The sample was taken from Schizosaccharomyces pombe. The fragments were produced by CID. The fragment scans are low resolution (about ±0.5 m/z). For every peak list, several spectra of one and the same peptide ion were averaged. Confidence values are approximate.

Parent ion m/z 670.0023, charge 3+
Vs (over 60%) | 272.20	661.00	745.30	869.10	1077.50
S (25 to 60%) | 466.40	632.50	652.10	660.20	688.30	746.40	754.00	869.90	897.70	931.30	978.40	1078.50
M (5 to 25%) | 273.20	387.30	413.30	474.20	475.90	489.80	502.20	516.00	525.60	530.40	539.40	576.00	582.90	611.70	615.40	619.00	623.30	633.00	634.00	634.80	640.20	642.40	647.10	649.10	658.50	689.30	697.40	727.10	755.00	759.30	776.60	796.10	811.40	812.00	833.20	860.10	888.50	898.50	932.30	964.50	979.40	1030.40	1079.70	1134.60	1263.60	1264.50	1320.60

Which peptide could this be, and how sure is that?
LTEIVDHGLVWGWDDPR [firm, 99%]

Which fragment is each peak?
272.20  y2
387.30  y3
466.40  y7++
489.80  b9++
502.20  y4
516.00  y8++
530.40  b10-H2O++
539.40  b10++
623.30  b11-H2O++
632.50  b11++ or y16+++
652.10  b12-H2O++
661.00  b12++
688.30  y5
689.30  y5 M+1
727.10  y12++
745.30  y6
746.40  y6 M+1
754.00  b13++
776.60  y13++
811.40  b14++
833.20  y14++
860.10  b15-H2O++
869.10  b15++
888.50  y15-H2O++
897.70  y15++
931.30  y7
932.30  y7 M+1
978.40  b9
979.40  b9 M+1
1030.40  y8
1077.50  b10
1078.50  b10 M+1
1263.60  b11
1264.50  b11 M+1
1320.60  b12

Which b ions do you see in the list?
b9, b10, b11, b12, b13, b14 and b15.

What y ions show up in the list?
y2, y3, y4, y5, y6, y7, y8, y12, y13, y14 and y15.